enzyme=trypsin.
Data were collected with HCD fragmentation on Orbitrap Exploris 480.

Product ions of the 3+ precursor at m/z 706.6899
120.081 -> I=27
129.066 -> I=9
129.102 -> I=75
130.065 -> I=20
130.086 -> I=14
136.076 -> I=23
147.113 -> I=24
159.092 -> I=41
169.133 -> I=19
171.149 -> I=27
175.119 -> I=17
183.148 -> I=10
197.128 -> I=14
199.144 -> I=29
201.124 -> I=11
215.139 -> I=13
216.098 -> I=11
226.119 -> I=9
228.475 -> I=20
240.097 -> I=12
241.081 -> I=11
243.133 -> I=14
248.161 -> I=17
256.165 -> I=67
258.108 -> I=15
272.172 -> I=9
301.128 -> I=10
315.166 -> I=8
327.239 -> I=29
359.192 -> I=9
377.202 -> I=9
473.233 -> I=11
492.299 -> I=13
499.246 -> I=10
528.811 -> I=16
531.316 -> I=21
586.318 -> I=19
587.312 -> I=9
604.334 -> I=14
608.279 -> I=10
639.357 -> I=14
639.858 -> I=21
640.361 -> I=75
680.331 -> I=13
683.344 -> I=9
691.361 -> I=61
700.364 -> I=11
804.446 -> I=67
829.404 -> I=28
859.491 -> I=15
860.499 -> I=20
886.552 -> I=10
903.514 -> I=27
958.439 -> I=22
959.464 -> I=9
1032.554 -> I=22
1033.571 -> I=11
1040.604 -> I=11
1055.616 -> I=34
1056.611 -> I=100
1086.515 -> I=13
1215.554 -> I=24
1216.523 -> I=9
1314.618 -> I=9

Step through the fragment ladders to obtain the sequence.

The precursor ion (m/z 706.6899, charge 3+) has a neutral mass of 2117.048 Da.

With water plus a proton (19.018) as the starting point, the y ladder from the C-terminus reads:
y1 147.113: +128.095 = K
y2 248.161: +101.048 = T
y3 377.202: +129.041 = E
y5 604.334: +227.132 = possibly A + R, or L/I + N, or Q + V
y6 691.361: +87.027 = S
y7 804.446: +113.085 = L/I
y8 903.514: +99.068 = V
y9 1032.554: +129.040 = E
Intact peptide (MH+) less the final y ion: 1085.50 = a stretch of undetermined residues

From the N-terminus, the b series, with one proton (1.007) as its origin:
b(n) 473.233: +472.226 = a stretch of undetermined residues
b(n) 586.318: +113.085 = L/I
b(n) 700.364: +114.046 = N
b(n) 829.404: +129.040 = E
b(n) 958.439: +129.035 = E
b(n) 1086.515: +128.076 = Q
b(n) 1215.554: +129.039 = E
b(n) 1314.618: +99.064 = V

Reading, N- to C-terminus: [472.226 Da]LNEEQEVLS[227.132 Da]ETK (unresolved stretches are given as masses). Leu and Ile weigh the same, so both are written L.

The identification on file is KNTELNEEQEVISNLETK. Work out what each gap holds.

472.226 Da is KNTE, whose residues add up to 472.228.
227.132 Da is NL, whose residues add up to 227.127.
Its calculated mass is 2117.049 Da, and the precursor gives 2117.048.

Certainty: 99%
Matched peaks: 129.102 y1-H2O | 130.086 y1-NH3 | 147.113 y1 | 226.119 b2-NH3 | 248.161 y2 | 315.166 internal-ISN | 359.192 y3-H2O | 377.202 y3 | 473.233 b4 | 586.318 b5 | 587.312 y5-NH3 | 604.334 y5 | 608.279 b10²⁺ | 683.344 b6-NH3 | 691.361 y6 | 700.364 b6 | 804.446 y7 | 829.404 b7 | 903.514 y8 | 958.439 b8 | 1032.554 y9 | 1086.515 b9 | 1215.554 b10 | 1314.618 b11